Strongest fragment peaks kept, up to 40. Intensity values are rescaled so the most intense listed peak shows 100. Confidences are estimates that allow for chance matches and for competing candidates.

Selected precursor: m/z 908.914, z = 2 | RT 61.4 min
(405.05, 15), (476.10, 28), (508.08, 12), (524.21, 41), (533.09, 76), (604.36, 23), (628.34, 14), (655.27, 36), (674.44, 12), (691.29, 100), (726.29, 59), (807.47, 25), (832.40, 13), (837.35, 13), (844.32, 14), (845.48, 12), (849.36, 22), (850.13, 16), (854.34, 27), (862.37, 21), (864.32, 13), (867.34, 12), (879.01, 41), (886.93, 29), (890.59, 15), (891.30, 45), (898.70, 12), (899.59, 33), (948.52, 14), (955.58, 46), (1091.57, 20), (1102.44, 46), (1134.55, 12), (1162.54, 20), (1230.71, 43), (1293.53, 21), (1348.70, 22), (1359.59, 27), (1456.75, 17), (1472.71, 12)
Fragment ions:
ion	m/z
y4	524.21
y5 +M	655.27
y6 +A	726.29
y7 +Q	854.34
y8 +T	955.58
y9 +F	1102.44
y10 +Q	1230.71
y11 +E	1359.59
y12 +L	1472.71
b7	862.37
b9 +TQ	1091.57
b10 +A	1162.54
b11 +M	1293.53
b12 +Y	1456.75
y7-NH3	837.35
b7-H2O	844.32
a10	1134.55
p-H2O 2+	899.59
Best hit: NTELEQFTQAMYDAR
Match probability: 0.99
Monoisotopic mass: 1815.8098 Da | Explained intensity: 47% | Cleavages seen: 10 of 14 | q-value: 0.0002 | Residues whose order the peaks leave open: N1-E3, D13-R15

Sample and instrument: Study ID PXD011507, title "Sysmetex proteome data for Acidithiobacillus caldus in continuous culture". Taxon: Acidithiobacillus caldus. Sample details: strain: DSM 8584; genome: GCF_000175575.2; setting: axenic continuous culture, 38 °C; medium: Mackintosh basal salt medium with 5 mM potassium tetrathionate, pH 2.0. Digestion was done with trypsin. Spectra from LTQ Orbitrap Elite, fragmentation method CID. Fragment m/z values are accurate only to about 0.5.